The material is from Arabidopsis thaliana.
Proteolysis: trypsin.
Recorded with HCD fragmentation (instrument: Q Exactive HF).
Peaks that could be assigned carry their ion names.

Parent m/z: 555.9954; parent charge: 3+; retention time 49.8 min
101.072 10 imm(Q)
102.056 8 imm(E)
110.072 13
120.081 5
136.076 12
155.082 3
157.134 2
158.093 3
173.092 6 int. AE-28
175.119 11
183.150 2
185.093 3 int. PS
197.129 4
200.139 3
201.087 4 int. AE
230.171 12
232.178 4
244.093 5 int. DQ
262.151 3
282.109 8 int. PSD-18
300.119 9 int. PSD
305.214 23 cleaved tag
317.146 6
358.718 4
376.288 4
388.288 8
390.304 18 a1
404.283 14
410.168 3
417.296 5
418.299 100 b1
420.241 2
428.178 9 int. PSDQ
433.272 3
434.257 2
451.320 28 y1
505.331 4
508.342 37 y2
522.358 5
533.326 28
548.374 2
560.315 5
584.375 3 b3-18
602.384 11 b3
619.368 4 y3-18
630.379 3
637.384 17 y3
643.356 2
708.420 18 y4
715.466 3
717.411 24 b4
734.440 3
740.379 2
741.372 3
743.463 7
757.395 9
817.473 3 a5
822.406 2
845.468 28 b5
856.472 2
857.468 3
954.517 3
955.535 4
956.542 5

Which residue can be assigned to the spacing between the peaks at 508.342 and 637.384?
Spacing 129.042 -> glutamate (E), residue mass 129.043.

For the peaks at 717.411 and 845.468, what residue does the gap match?
Taking the difference yields 128.057, in agreement with glutamine (Q), residue mass 128.059.

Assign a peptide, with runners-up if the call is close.
[+304.2071]-IPSDQIAEGK[+304.2071]
Assignment confidence: 99%

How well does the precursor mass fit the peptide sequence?
That is an error of +3.0 ppm, since the calculated m/z is 555.9938.

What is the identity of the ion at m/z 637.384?
At m/z 637.384 the ion is y3, which denotes the last 3 residues (EGK), charge 1+.

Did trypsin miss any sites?
No missed sites.

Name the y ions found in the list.
y1, y2, y3 and y4.